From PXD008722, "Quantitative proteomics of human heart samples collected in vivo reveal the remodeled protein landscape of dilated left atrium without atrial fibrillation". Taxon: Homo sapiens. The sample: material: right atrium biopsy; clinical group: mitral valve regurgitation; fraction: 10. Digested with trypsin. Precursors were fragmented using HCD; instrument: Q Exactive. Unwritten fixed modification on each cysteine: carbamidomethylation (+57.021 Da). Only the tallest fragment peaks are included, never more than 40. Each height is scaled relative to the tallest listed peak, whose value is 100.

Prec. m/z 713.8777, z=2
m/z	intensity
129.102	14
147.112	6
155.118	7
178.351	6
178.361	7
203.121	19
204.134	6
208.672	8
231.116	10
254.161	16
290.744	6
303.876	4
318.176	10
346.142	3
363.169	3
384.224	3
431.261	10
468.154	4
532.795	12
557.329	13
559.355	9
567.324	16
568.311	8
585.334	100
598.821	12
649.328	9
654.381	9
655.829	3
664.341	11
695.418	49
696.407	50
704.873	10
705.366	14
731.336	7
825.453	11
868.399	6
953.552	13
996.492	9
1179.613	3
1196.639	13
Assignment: VMDQKEHKLNGK (high, 99%)
Calculated monoisotopic mass: 1425.7398 Da
Matched intensity: 49%
Cleavages seen: 11 of 11
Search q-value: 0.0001
From protein: Heterogeneous nuclear ribonucleoprotein D0 (HNRNPD, Q14103)
Taxon: Homo sapiens
Neutral mass: 1425.741 Da
Stretches of unproven order: none
Fragment ions: {"y6+": 696.407, "a2+": 203.121, "y1-H2O+": 129.102, "precursor-NH3++": 705.366, "y10+": 1196.639, "y8+": 953.552, "y9-NH3++": 532.795, "y10++": 598.821, "y7+": 825.453, "y11++": 664.341, "precursor-H2O++": 704.873, "y4+": 431.261, "b2+": 231.116, "y3+": 318.176, "b8+": 996.492, "y5+": 559.355, "b6+": 731.336, "y2+": 204.134, "b7+": 868.399, "y1+": 147.112, "b3+": 346.142, "y10-NH3+": 1179.613, "y11-NH3++": 655.829}